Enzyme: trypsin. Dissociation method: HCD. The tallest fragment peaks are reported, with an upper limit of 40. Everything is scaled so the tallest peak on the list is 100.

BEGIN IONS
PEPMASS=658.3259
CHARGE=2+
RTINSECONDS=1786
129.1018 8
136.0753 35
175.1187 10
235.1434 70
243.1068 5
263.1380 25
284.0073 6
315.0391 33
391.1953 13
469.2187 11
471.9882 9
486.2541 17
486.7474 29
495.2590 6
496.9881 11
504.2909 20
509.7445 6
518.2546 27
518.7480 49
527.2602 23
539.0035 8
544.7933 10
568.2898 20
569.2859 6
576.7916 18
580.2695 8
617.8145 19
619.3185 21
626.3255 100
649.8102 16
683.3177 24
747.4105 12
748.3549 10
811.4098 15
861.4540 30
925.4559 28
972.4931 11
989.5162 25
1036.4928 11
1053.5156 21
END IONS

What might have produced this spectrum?
YVQNKDVFM[+15.9949]R (prob. 99%)

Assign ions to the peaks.
  175.1187 y1+
  469.2187 y3+
  568.2898 y4+
  683.3177 y5+
  811.4098 y6+
  925.4559 y7+
  1053.5156 y8+
  527.2602 y8++
  576.7916 y9++
  263.1380 b2+
  391.1953 b3+
  748.3549 b6+
  504.2909 y4-CH4SO+
  619.3185 y5-CH4SO+
  747.4105 y6-CH4SO+
  861.4540 y7-CH4SO+
  989.5162 y8-CH4SO+
  1036.4928 y8-NH3+
  495.2590 y8-CH4SO++
  518.2546 y8-H2O++
  518.7480 y8-NH3++
  544.7933 y9-CH4SO++
  235.1434 a2+
  626.3255 p-CH4SO++
  649.8102 p-NH3++
  243.1068 internal-QN
  136.0753 imm Y

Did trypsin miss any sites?
The count is 1, after K5.

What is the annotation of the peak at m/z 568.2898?
Peak m/z 568.2898 -> y4+: the last 4 residues (VFMR), charge 1+.

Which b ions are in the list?
b2, b3 and b6.

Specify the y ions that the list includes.
y1, y3, y4, y5, y6, y7, y8 and y9.